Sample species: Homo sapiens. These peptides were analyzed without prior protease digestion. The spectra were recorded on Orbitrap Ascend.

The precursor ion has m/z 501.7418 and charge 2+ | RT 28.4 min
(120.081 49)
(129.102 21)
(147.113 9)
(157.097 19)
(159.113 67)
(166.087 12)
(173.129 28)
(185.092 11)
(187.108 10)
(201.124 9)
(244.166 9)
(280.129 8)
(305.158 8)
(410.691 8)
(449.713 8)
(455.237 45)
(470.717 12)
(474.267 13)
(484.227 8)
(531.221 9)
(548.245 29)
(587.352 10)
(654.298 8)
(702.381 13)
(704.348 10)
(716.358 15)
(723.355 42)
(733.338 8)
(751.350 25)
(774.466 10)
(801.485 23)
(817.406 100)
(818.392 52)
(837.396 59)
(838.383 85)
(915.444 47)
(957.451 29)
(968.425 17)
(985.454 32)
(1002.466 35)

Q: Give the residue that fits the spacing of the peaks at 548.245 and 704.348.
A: That is a gap of 156.103, so it matches arginine (R) (residue mass 156.101).

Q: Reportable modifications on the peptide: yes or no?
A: No modification to report.

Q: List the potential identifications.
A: SPNRPGNNF
Assignment confidence: very strong

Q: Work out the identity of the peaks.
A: y1 (166.087) | y2 (280.129) | y5 (548.245) | y6 (704.348) | y7 (818.392) | y8 (915.444) | b2 (185.092) | b4 (455.237) | b6^2 (305.158) | b7 (723.355) | b8 (837.396) | y5-NH3 (531.221) | y8-NH3^2 (449.713) | b8-NH3^2 (410.691) | a2 (157.097) | imm(F) (120.081)
Looks chimeric with: SVDDLAQQK/2 at m/z 502.26, with y1 (147.113) | b2 (187.108) | y4 (474.267) | y5 (587.352) | y6 (702.381) | y7 (817.406)